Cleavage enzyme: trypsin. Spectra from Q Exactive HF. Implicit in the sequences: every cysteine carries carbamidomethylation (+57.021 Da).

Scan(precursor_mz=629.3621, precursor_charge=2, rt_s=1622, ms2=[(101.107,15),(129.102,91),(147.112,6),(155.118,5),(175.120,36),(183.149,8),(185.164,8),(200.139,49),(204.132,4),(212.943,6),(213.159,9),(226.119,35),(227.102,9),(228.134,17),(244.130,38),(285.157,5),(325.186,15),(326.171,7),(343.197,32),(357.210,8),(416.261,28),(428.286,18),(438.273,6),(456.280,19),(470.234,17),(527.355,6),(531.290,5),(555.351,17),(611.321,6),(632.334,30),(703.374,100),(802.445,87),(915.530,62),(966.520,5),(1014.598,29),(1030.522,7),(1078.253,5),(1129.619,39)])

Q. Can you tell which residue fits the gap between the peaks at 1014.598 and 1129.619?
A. A difference of 115.021 is observed; it matches aspartate (D), residue mass 115.027.

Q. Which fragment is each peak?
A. a1 101.107; y1 175.120; internal-VL-CO 185.164; internal-VL 213.159; b2-H2O 226.119; b2-NH3 227.102; b2 244.130; b3-H2O 325.186; b3-NH3 326.171; b3 343.197; y4 416.261; a4 428.286; b4-H2O 438.273; b4 456.280; a5 527.355; y5 531.290; b5 555.351; y6 632.334; y7 703.374; y8 802.445; y9 915.530; y10 1014.598; y11 1129.619

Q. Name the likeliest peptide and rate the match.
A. KDVLVATDVAAR [99%]